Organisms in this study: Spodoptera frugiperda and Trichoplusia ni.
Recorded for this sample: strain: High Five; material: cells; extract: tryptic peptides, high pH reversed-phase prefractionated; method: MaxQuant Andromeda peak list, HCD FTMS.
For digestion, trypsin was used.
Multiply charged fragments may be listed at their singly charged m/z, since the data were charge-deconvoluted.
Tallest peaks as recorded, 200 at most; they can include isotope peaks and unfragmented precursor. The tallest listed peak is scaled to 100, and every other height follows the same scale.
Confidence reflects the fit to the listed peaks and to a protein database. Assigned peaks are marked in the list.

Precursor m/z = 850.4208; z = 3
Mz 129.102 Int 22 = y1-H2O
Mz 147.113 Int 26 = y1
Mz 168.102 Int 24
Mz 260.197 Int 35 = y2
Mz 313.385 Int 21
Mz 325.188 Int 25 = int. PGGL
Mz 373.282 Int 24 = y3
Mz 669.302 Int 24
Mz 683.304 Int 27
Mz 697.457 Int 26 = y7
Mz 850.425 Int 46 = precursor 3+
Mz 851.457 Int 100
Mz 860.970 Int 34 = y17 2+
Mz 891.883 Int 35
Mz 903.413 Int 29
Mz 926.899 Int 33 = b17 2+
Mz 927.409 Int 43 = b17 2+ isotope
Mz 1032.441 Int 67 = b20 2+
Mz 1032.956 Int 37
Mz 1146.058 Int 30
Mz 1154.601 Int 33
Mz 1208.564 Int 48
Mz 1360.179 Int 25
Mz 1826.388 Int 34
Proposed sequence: [Acetyl]-AEEDDNLHRLEGTSGDAPGGLILK [0.90]
Chemical formula: C107H173N31O41
Precursor error: +0.0 ppm
Cleavages seen: 6 of 23
Protein match: RNA helicase (LOC113497904, A0A7E5VZJ1)
Residues: 2-25
Taxon: Trichoplusia ni
Order not shown by the fragments: A1-L7, H8-A17, P18-G20